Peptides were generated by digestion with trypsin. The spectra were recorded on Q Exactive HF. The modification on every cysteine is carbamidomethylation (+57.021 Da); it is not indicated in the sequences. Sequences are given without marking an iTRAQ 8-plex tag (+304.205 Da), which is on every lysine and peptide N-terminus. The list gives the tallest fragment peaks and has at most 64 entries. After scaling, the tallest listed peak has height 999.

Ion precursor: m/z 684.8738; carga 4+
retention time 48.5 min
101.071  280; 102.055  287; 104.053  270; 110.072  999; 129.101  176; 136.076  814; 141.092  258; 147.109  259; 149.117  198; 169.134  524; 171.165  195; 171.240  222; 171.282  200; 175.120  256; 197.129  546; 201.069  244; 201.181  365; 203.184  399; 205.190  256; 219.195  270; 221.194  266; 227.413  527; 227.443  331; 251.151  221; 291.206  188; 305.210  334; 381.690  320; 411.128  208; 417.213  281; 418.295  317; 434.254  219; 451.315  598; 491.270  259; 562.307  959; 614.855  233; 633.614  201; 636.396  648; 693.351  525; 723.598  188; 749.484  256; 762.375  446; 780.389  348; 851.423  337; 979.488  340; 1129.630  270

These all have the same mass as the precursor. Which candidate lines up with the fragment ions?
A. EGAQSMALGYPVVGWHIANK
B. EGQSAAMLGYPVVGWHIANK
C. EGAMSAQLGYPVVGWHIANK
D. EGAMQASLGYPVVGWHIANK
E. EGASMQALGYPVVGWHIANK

Option C: EGAMSAQLGYPVVGWHIANK. Matching b and y ions: 9 for A, 8 for B, 12 for C, 10 for D and 10 for E.

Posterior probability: 99%
Peak annotations: immonium H at 110.072, b3 at 562.307, immonium Y at 136.076, y3 at 636.396, y1 at 451.315, int(PV) at 197.129, b4 at 693.351, int(PV-CO) at 169.134, b5-H2O at 762.375, b5 at 780.389, b7 at 979.488, b6 at 851.423, intact tag at 305.210, immonium E at 102.055, int(GYPV) at 417.213, immonium Q at 101.071, immonium M at 104.053, y7 at 1129.630, b2 at 491.270, y4 at 749.484, y8++ at 614.855, int(HI) at 251.151, b1 at 434.254